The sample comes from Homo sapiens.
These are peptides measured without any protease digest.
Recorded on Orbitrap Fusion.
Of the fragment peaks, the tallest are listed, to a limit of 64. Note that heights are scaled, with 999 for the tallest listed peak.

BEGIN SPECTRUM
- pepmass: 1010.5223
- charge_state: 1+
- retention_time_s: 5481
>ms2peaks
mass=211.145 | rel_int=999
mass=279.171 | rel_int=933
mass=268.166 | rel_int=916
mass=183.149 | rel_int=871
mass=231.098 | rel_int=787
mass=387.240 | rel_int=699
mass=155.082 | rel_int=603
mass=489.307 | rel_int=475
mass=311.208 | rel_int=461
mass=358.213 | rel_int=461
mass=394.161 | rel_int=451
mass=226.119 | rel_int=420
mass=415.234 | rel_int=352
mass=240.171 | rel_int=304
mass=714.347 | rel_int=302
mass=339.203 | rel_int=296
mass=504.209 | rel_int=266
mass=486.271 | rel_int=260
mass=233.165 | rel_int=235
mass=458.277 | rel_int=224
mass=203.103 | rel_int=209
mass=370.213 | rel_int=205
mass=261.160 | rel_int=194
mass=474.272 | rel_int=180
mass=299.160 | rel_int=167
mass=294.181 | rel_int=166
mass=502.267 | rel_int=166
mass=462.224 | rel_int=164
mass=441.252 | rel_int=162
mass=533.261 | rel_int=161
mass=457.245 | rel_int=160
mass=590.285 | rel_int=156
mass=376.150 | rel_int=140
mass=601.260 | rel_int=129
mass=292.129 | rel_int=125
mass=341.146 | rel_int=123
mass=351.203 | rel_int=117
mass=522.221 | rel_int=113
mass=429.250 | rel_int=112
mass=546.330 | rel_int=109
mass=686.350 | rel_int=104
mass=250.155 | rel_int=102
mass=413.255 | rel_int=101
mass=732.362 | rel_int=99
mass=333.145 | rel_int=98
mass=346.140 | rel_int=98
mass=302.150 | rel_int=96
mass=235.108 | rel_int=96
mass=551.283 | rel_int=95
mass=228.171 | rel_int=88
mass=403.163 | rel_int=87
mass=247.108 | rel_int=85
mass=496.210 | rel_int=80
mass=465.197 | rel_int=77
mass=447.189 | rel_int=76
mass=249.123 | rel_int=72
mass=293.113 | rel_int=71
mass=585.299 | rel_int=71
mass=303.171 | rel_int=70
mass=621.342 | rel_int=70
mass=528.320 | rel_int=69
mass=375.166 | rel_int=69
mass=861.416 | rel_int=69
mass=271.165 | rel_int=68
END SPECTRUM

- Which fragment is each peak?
  203.10 (a2) | 226.12 (internal-AGP) | 231.10 (b2) | 261.16 (y2-H2O) | 268.17 (internal-GPL) | 279.17 (y2) | 292.13 (internal-YAG) | 339.20 (internal-AGPL) | 358.21 (internal-PLF) | 394.16 (b3) | 415.23 (internal-GPLF) | 447.19 (b4-H2O) | 465.20 (b4) | 489.31 (y4) | 504.21 (b5-H2O) | 522.22 (b5) | 546.33 (y5) | 601.26 (b6-H2O) | 714.35 (b7-H2O) | 732.36 (b7) | 861.42 (b8-H2O)

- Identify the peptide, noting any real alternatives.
  TEYAGPLFI
ID confidence: near certain, 99%